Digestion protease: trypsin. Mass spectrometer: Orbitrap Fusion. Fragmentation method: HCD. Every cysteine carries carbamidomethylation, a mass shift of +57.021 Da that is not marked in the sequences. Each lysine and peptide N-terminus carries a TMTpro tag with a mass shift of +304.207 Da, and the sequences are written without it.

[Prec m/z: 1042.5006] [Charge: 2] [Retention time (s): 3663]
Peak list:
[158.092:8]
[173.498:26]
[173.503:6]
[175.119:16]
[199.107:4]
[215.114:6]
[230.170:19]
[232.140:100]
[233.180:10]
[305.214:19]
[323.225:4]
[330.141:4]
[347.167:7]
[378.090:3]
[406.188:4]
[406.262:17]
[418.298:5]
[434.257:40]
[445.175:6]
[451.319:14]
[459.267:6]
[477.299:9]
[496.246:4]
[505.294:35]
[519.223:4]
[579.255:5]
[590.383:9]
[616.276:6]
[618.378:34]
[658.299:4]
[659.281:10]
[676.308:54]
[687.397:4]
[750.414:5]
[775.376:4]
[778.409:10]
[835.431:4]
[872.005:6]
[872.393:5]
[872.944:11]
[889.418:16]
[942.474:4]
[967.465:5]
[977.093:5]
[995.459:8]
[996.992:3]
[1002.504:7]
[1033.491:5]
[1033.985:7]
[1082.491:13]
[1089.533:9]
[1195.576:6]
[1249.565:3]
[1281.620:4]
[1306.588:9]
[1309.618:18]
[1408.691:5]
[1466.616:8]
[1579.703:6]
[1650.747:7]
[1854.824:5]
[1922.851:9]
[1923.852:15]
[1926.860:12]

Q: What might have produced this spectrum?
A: {"EALCGCSINVPTMDGR": "99%"}

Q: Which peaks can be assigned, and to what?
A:
  158.09 y1-NH3+
  175.12 y1+
  199.11 PT internal
  215.11 y2-NH3+
  232.14 y2+
  305.21 whole tag
  330.14 y3-NH3+
  347.17 y3+
  378.09 CGC internal
  406.26 a1+
  434.26 b1+
  445.18 PTMD internal
  477.30 a2+
  505.29 b2+
  579.26 y5+
  590.38 a3+
  616.28 y11-H2O++
  618.38 b3+
  658.30 y6-H2O+
  659.28 y6-NH3+
  676.31 y6+
  750.41 a4+
  775.38 y7+
  778.41 b4+
  835.43 b5+
  872.39 y8-NH3+
  889.42 y8+
  967.47 a6+
  995.46 b6+
  1002.50 y9+
  1033.49 precursor-H2O++
  1033.99 precursor-NH3++
  1082.49 b7+
  1089.53 y10+
  1195.58 b8+
  1249.57 y11+
  1281.62 a9+
  1306.59 y12+
  1309.62 b9+
  1408.69 b10+
  1466.62 y13+
  1579.70 y14+
  1650.75 y15+

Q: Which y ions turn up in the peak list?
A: y1, y2, y3, y5, y6, y7, y8, y9, y10, y11, y12, y13, y14 and y15.